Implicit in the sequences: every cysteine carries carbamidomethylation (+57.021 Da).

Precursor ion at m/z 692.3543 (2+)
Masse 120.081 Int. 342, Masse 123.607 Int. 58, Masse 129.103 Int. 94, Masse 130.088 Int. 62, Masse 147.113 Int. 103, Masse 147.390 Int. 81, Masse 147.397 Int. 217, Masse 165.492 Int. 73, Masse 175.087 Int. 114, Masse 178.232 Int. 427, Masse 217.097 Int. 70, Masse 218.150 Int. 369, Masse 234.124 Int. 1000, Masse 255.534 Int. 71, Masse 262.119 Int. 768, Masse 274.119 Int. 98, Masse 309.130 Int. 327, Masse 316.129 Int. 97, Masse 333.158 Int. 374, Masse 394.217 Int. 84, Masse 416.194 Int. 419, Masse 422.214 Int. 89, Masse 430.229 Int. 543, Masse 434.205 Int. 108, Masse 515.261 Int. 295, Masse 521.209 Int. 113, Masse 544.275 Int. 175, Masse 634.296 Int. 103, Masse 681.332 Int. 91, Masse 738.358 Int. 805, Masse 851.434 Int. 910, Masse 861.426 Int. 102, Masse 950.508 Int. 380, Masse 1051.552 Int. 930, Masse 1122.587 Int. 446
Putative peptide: NFATVIGHNPDAK (99%)
Molecular formula: C61H94N18O19 | Calculated mass: 1382.6943 Da | Precursor mass error: -0.2 ppm | Explained intensity: 84% | Backbone bonds with an ion: 11 of 12 | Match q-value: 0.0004 | Peptide ends: one end was not made by the enzyme
Matched peaks:
m/z 120.081: imm F
m/z 129.103: y(1)-H2O
m/z 130.088: y(1)-NH3
m/z 147.113: y(1)
m/z 218.150: y(2)
m/z 234.124: a(2)
m/z 262.119: b(2)
m/z 309.130: int. GHN
m/z 316.129: b(3)-NH3
m/z 333.158: b(3)
m/z 416.194: b(4)-H2O
m/z 422.214: int. IGHN
m/z 430.229: y(4)
m/z 434.205: b(4)
m/z 515.261: b(5)-H2O
m/z 544.275: y(5)
m/z 681.332: y(6)
m/z 738.358: y(7)
m/z 851.434: y(8)
m/z 950.508: y(9)
m/z 1051.552: b(10)
m/z 1122.587: y(11)

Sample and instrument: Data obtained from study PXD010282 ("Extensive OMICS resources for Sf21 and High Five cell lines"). The study covers Spodoptera frugiperda and Trichoplusia ni. Proteins were subjected to digestion with trypsin. Processing: isotope clusters collapsed and converted to charge 1; other peaks left as measured.